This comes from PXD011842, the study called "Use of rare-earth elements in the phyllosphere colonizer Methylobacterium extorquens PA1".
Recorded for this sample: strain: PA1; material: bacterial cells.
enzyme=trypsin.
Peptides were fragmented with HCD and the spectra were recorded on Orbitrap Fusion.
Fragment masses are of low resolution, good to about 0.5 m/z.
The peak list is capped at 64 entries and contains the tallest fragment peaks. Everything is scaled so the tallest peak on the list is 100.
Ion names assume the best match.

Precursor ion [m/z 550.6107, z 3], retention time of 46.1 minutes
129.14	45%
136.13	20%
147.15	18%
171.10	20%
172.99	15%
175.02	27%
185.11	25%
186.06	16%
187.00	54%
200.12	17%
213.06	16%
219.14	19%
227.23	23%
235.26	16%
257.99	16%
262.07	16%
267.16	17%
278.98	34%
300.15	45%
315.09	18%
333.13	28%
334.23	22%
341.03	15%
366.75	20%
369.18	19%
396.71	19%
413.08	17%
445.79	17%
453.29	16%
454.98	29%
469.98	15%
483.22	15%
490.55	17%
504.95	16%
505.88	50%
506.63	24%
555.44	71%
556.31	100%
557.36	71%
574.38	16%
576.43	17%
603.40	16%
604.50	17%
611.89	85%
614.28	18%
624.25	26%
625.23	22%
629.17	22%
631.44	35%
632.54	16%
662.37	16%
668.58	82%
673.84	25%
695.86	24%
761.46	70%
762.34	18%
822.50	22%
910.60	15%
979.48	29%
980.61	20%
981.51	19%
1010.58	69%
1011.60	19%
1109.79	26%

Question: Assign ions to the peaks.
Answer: 611.89: y11++, 668.58: y12++, 555.44: y10++, 761.46: y14++, 1010.58: y9, 505.88: y9++, 129.14: b2, 333.13: y3, 175.02: y1, 822.50: y7, 1011.60: y9 iso1, 315.09: b4, 576.43: y5

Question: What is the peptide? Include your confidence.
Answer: GAGELLVTSMDKDGTR [99%]